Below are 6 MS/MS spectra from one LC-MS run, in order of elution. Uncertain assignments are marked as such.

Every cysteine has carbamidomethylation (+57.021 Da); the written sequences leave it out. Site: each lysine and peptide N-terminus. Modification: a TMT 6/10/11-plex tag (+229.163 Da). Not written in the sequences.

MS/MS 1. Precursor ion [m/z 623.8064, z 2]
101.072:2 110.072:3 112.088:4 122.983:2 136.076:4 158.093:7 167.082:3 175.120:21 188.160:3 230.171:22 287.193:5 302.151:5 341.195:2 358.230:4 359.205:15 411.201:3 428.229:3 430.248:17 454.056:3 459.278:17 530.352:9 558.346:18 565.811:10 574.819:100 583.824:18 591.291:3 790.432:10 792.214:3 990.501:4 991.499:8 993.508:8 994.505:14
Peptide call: GATVYS[+79.9663]PSR
Probability correct: 98%
Monoisotopic mass: 1245.5958 Da
Fragment ions:
112.088,imm R-NH3
136.076,imm Y
158.093,y1-NH3
175.120,y1
230.171,tag ion
287.193,b1
341.195,y3-H2O
358.230,b2
359.205,y3
428.229,y4-H3PO4
459.278,b3
530.352,a4
558.346,b4
574.819,prec-H3PO4 2+
591.291,y5-H3PO4
790.432,b6-H3PO4

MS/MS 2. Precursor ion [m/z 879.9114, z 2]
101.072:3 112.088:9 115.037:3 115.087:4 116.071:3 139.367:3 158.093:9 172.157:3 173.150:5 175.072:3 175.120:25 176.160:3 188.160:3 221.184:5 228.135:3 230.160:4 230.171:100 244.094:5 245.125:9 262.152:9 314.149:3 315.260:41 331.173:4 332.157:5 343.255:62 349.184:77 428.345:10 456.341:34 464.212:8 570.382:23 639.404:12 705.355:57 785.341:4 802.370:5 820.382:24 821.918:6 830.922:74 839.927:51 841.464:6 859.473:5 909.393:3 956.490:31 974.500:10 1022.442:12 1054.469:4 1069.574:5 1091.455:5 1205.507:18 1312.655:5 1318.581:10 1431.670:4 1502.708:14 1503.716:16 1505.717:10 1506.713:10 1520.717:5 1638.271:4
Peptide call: LINS[+79.9663]SDDLQDSSR
Probability correct: 98%
Monoisotopic mass: 1757.8036 Da
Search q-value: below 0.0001
Fragment ions:
101.072,imm Q
112.088,imm R-NH3
158.093,y1-NH3
175.072,internal SS
175.120,y1
228.135,internal IN
230.171,tag ion
244.094,internal QD
245.125,y2-NH3
262.152,y2
315.260,a1
331.173,y3-H2O
332.157,y3-NH3
343.255,b1
349.184,y3
428.345,a2
456.341,b2
464.212,y4
570.382,b3
639.404,b4-H3PO4
705.355,y6
802.370,y7-H2O
820.382,y7
830.922,prec-H3PO4 2+
841.464,b6-H3PO4
956.490,b7-H3PO4
1022.442,y9
1054.469,b7
1069.574,b8-H3PO4
1091.455,y10-H3PO4
1205.507,y11-H3PO4
1312.655,b10-H3PO4
1318.581,y12-H3PO4

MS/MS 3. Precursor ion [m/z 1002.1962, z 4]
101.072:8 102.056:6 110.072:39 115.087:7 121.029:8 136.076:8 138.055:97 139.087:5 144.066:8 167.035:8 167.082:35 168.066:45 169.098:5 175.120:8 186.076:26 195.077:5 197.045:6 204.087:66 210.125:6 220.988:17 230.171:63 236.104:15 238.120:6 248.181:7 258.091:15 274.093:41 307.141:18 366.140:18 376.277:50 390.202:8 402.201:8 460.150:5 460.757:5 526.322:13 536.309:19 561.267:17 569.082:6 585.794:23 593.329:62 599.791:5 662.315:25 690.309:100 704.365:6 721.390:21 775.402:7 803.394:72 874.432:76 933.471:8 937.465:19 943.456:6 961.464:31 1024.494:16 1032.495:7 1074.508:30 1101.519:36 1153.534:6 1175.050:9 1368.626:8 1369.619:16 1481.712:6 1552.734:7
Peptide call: CGGGELASAS[+79.9663]PCSDSLGSAQDHALSQESSEQGCK
Probability correct: 95%
Monoisotopic mass: 4004.7229 Da
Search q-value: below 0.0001
Fragment ions:
101.072,imm Q
102.056,imm E
110.072,imm H
230.171,tag ion
258.091,internal PC
376.277,y1
390.202,b1
460.150,internal PCSD
536.309,y2
561.267,b4
593.329,y3
662.315,a5
690.309,b5
704.365,y4-NH3
721.390,y4
775.402,a6
803.394,b6
874.432,b7
933.471,a8
937.465,y6
943.456,b8-H2O
961.464,b8
1024.494,y7
1032.495,b9
1074.508,y18 2+
1101.519,b10-H3PO4
1153.534,y8
1368.626,y10
1481.712,y11

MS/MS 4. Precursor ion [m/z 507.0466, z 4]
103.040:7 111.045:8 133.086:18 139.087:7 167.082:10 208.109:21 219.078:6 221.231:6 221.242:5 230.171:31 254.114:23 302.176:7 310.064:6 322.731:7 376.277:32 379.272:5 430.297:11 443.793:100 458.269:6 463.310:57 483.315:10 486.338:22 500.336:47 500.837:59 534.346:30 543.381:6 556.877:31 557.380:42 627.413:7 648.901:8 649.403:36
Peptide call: GKIEILDS[+79.9663]PASK
Probability correct: 99%
Monoisotopic mass: 2024.1527 Da
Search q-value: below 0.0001
Fragment ions:
230.171,tag ion
322.731,b2 2+
376.277,y1
379.272,b3 2+
443.793,b4 2+
463.310,y2
500.336,b5 2+
500.837,b5 2+ 13C
534.346,y3
556.877,b6 2+
557.380,b6 2+ 13C
648.901,b8-H3PO4 2+

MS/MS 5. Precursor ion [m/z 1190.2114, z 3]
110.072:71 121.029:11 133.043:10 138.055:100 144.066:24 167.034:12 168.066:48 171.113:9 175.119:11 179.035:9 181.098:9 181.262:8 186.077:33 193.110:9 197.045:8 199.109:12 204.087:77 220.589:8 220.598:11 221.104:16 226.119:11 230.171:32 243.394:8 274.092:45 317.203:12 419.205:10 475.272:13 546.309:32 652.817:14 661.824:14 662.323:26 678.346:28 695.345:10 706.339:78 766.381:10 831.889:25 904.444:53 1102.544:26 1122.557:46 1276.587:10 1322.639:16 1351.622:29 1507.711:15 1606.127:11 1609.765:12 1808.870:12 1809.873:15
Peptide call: SASACPTPTHT[+79.9663]PQDSLTGVGGDVQEAFAQSSR
Probability correct: 90%
Monoisotopic mass: 3567.6140 Da
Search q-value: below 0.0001
Fragment ions:
110.072,imm H
133.043,imm C(cam)
171.113,internal PT-CO
175.119,y1
181.098,internal PT-H2O
199.109,internal PT
226.119,internal PQ
230.171,tag ion
317.203,b1
475.272,b3
546.309,b4
661.824,b11-H3PO4 2+
678.346,a5
695.345,y6
706.339,b5
766.381,y7
831.889,b14-H3PO4 2+
904.444,b7
1102.544,b9
1122.557,y10
1276.587,y12-H2O
1322.639,b11-H3PO4
1351.622,y13
1507.711,y15
1808.870,y18
1809.873,y18 13C

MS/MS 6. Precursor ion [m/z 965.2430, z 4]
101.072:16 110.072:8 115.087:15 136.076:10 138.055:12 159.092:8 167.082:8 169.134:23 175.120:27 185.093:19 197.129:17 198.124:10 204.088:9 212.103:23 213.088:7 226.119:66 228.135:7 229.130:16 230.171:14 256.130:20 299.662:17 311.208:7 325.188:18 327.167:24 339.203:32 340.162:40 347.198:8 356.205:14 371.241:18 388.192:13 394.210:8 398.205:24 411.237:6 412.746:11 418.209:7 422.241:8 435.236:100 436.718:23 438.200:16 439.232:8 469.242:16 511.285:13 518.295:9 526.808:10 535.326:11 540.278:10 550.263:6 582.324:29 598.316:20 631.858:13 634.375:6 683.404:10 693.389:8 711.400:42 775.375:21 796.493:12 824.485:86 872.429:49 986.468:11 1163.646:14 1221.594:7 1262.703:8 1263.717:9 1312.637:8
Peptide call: GSHSLLPNQVPVPQLPVQSATS[+79.9663]PDLNPPQDPYR
Probability correct: 60%
Other candidates: GSHSLLPNQVPVPQLPVQS[+79.9663]ATSPDLNPPQDPYR (prob. 20%); GSHSLLPNQVPVPQLPVQSAT[+79.9663]SPDLNPPQDPYR (prob. 10%)
Fragment ions under the best match:
101.072,imm Q
110.072,imm H
136.076,imm Y
169.134,internal VP-CO
175.120,y1
185.093,internal PD-CO
197.129,internal VP
198.124,internal PQ-CO
212.103,internal PN
213.088,internal PD
226.119,internal PQ
228.135,internal QV
230.171,tag ion
299.662,b4 2+
325.188,internal LPN
339.203,internal PQL
340.162,internal PNQ
347.198,b5-H2O 2+
356.205,b5 2+
388.192,y6 2+
412.746,b6 2+
418.209,y3-NH3
422.241,internal PVPQ
435.236,y3
436.718,y7 2+
438.200,internal PPQD
439.232,internal PNQV
511.285,b3
518.295,b8 2+
535.326,internal PVPQL
550.263,y4
582.324,b9 2+
598.316,b4
631.858,b10 2+
683.404,a5
693.389,b5-H2O
711.400,b5
775.375,y6
796.493,a6
824.485,b6
872.429,y7
986.468,y8
1163.646,b9
1262.703,b10
1263.717,b10 13C

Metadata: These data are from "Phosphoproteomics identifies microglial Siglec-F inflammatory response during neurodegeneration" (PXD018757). The sample was prepared from Mus musculus. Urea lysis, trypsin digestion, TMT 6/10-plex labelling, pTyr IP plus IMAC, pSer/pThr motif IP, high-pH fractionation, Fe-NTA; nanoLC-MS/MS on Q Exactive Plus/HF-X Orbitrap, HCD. enzyme=trypsin. The spectra were recorded with HCD fragmentation.